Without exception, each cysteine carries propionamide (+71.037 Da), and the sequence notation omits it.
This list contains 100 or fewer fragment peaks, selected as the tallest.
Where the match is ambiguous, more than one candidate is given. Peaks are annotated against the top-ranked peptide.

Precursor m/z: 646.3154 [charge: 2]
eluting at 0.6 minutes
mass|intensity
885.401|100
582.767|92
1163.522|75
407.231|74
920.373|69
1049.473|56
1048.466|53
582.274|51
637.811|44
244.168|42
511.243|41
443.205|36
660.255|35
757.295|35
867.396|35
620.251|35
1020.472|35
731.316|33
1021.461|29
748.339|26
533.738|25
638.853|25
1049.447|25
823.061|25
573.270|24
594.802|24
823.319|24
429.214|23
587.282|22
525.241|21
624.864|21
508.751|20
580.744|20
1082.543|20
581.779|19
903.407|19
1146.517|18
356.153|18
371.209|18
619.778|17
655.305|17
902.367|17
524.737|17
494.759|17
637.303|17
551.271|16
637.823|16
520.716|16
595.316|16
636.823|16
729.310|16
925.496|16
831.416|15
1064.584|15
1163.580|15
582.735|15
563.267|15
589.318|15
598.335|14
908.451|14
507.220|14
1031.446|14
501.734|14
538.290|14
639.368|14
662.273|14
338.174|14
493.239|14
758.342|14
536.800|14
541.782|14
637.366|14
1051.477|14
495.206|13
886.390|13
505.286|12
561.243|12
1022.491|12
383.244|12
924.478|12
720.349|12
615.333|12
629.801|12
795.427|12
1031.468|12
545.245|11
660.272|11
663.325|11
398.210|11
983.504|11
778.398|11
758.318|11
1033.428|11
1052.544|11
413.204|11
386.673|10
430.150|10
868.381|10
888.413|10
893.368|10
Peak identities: y2 (244.168), b3-H2O (371.209), y3 (407.231), b7++ (443.205), b8++ (524.737), b8++ isotope (525.241), y8++ (533.738), b4-H2O (545.245), b4 (563.267), b9++ (573.270), y9++ (582.274), y5 (615.333), int. PYCNA (620.251), parent-H2O++ (637.303), parent-NH3++ (637.811), b5-NH3 (660.272), a6 (720.349), b6-NH3 (731.316), b6 (748.339), b7-H2O (867.396), b7-NH3 (868.381), b7 (885.401), y7-NH3 (886.390), y7 (903.407), a8 (1020.472), b8-NH3 (1031.446), b8 (1048.466), y8-NH3 (1049.447), b8 isotope (1049.473), y9-NH3 (1146.517), y9 (1163.522)
Peptide matches:
* KPYCNAHYPK [near certain, 99%]
Mods: only the fixed ones
Molecular formula: C59H86N16O15S
Precursor mass error: -1.3 ppm
Intensity explained: 44%
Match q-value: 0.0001

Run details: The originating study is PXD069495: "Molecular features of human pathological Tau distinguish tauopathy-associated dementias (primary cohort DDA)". The sample was taken from Homo sapiens. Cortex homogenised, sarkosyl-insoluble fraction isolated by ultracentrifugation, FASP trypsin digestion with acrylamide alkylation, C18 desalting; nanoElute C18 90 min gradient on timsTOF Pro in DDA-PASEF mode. The sample: material: cerebral cortex; clinical group: chronic traumatic encephalopathy; extract: sarkosyl-insoluble fraction. The sample was digested using trypsin. Analysis was carried out on timsTOF Pro.